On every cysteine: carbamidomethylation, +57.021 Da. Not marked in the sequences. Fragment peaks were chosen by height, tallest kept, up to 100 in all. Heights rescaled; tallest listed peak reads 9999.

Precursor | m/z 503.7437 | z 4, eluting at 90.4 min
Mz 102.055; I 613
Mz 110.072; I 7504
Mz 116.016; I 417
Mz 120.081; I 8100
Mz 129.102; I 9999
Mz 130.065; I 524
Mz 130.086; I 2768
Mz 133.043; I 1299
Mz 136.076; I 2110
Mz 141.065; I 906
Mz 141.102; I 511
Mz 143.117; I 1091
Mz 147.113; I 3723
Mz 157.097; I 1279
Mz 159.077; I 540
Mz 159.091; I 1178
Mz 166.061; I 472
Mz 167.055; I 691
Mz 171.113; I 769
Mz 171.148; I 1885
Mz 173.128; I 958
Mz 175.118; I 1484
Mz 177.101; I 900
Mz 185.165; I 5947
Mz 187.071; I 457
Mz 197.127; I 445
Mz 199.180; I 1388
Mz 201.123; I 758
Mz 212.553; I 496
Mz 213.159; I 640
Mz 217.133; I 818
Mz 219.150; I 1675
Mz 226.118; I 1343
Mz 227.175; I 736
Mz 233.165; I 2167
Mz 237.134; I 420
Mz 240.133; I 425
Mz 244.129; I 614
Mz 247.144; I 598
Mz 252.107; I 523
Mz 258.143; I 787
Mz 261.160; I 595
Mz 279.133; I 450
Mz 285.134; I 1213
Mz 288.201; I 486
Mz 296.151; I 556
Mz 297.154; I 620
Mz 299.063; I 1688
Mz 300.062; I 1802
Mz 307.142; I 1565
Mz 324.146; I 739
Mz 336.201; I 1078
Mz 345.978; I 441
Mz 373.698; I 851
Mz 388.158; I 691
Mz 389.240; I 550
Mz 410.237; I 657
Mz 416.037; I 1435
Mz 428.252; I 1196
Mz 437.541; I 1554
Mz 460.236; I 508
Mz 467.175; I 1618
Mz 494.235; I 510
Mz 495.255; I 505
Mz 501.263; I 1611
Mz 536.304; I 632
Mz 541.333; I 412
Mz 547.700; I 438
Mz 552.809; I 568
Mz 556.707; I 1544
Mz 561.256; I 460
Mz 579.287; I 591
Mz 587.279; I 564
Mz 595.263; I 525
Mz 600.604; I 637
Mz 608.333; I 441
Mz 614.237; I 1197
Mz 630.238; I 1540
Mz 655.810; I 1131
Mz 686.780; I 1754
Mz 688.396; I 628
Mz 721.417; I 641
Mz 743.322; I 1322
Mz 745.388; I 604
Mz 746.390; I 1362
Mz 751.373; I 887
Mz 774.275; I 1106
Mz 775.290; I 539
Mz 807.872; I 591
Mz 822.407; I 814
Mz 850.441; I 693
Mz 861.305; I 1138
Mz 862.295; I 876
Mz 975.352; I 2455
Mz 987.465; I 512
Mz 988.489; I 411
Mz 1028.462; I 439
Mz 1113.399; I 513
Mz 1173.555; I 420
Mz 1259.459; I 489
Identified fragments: y1-H2O 129.10, Imm-F 120.08, Imm-H 110.07, a2 185.17, y1 147.11, y1-NH3 130.09, y7 975.35, y10++ 686.78, y3 467.18, y2 307.14, y8++ 556.71, y9++ 630.24, y11++ 743.32, Imm-C(cam) 133.04, y4 614.24, internal ADKL 428.25, y6 861.31, y5 774.28, b2 213.16, y14+++ 600.60, y9 1259.46, y8-H2O++ 547.70
Possible peptides:
  LVADKLIFHNSCFCCK | 99%
Mass error: -1.0 ppm; Explained intensity: 48%; Bonds covered: 12 of 15; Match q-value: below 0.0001; Organism: Mus musculus

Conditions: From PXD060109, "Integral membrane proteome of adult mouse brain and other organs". Derived from Mus musculus. Conditions of this sample: genotype: wild type; material: spleen; extract: integral membrane fraction (carbonate-extracted); time: adult. Digestion protease: trypsin.